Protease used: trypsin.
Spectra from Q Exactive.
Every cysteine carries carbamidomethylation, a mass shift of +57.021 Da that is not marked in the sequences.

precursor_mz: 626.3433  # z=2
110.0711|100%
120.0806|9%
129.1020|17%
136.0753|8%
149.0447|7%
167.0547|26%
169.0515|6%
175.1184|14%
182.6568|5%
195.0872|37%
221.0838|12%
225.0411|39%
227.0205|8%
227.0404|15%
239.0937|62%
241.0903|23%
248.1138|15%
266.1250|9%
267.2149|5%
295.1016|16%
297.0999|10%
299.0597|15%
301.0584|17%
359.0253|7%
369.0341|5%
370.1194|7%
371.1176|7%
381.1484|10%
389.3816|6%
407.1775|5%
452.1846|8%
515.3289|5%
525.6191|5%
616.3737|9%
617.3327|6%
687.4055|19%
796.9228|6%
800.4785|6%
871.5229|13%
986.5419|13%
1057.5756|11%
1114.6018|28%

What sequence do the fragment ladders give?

The precursor ion at m/z 626.3433 carries charge 2+, so its neutral mass is 1250.672 Da.

Reading from the C-terminal end, the y series starts at water plus a proton (19.018):
y1 175.1184: +156.1006 = R
y ion 616.3737: +441.2553 = a stretch of undetermined residues
y ion 687.4055: +71.0318 = A
y ion 800.4785: +113.0730 = L/I
y ion 871.5229: +71.0444 = A
y ion 986.5419: +115.0190 = D
y ion 1057.5756: +71.0337 = A
y ion 1114.6018: +57.0262 = G
Last y ion to MH+: 137.08 = H

b ions read from the N-terminal end; the starting point is a proton (1.007):
b2 195.0872: +194.0799 = a gap consistent with G + H
b3 266.1250: +71.0378 = A
b4 381.1484: +115.0234 = D
b5 452.1846: +71.0362 = A

The steps fix HGADALA(441.2553 Da)R, where a mass stands for residues that they leave open. Mass does not tell L from I, so L stands for either.

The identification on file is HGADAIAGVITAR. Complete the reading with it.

- GVITA: calculated 441.259, observed 441.2553
Its calculated mass is 1250.673 Da, and the precursor gives 1250.672.

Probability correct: 0.99
Marked peaks:
mz,ion
110.0711,immonium H
175.1184,y(1)
195.0872,b(2)
248.1138,b(3)-H2O
266.1250,b(3)
381.1484,b(4)
452.1846,b(5)
616.3737,y(6)
617.3327,prec-H2O++
687.4055,y(7)
800.4785,y(8)
871.5229,y(9)
986.5419,y(10)
1057.5756,y(11)
1114.6018,y(12)